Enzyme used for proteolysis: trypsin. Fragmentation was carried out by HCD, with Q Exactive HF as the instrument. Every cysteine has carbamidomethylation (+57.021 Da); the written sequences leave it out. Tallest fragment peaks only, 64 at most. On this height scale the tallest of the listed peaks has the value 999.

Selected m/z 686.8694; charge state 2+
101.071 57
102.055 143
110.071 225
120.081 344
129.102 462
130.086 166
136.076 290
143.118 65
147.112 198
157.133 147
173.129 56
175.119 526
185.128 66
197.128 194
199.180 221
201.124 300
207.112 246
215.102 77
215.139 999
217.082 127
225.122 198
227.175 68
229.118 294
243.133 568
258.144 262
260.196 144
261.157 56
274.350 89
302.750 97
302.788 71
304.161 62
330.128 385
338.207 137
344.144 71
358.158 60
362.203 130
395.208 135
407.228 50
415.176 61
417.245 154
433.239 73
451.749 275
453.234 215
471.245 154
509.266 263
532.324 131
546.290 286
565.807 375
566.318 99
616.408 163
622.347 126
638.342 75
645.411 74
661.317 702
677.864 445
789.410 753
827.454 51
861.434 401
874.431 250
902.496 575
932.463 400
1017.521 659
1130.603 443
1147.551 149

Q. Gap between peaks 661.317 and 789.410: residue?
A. With a residue mass of 128.095, lysine (K) matches the gap of 128.093.

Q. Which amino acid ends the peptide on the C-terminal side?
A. Arginine, i.e. R.

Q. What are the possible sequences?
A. ELLDLKDELER
Estimated confidence: near certain
Not ruled out: none

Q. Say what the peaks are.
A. 175.12 y1 +R, 304.16 y2 +E, 417.25 y3 +L, 546.29 y4 +E, 661.32 y5 +D, 789.41 y6 +K, 395.21 y6^2, 902.50 y7 +L, 451.75 y7^2, 1017.52 y8 +D, 509.27 y8^2, 1130.60 y9 +L, 565.81 y9^2, 622.35 y10^2 +L, 243.13 b2 +EL, 471.25 b4 +LD, 827.45 b7 +LKD, 225.12 b2-H2O, 338.21 b3-H2O, 453.23 b4-H2O, 566.32 b5-H2O, 102.06 a1, 215.14 a2, 677.86 parent-H2O^2, 199.18 int. LL-CO, 201.12 int. LD-CO, 227.18 int. LL, 229.12 int. LD, 358.16 int. DEL
Further peaks fit a co-eluting peptide: VDDLAAELDASQK (2+), giving 147.11 y1, 215.10 b2, 330.13 b3, 362.20 y3, 433.24 y4, 861.43 y8, 932.46 y9